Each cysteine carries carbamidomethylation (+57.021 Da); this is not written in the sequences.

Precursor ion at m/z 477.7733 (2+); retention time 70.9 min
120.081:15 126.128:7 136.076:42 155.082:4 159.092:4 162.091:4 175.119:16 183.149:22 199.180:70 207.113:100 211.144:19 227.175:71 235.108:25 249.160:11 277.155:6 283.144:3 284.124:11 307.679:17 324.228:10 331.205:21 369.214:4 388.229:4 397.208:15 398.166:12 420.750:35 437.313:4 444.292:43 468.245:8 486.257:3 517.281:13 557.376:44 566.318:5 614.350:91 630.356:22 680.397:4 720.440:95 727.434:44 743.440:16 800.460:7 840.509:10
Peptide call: SFYLLGVR, secure
Mods: none | Formula: C46H71N11O11 | Theoretical neutral mass: 953.5335 Da | Error: -1.5 ppm | Bonds covered: 5 of 7 | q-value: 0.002
Explained peaks:
| m/z | ion |
|---|---|
| 175.119 | y1 |
| 331.205 | y3 |
| 444.292 | y4 |
| 557.376 | y5 |
| 720.440 | y6 |
| 235.108 | b2 |
| 398.166 | b3 |
| 207.113 | a2 |
| 199.180 | int(LL-CO) |
| 227.175 | int(LL) |
| 249.160 | int(YL-CO) |
| 277.155 | int(YL) |
| 120.081 | imm. F |
| 136.076 | imm. Y |

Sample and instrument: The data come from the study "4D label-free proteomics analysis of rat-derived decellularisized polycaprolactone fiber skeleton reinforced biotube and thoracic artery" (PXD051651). Origin (species): Rattus norvegicus. The study profiles the proteins in two decellularized rat-derived scaffolds to judge their capacity to induce vascular regeneration as vascular grafts. It compares a decellularized polycaprolactone fiber skeleton reinforced biotube with decellularized thoracic artery using label-free proteomics. Experimental condition: material: decellularized polycaprolactone fiber reinforced biotube. Enzymatic digestion was performed using trypsin. Instrument and fragmentation method: Orbitrap Fusion, HCD.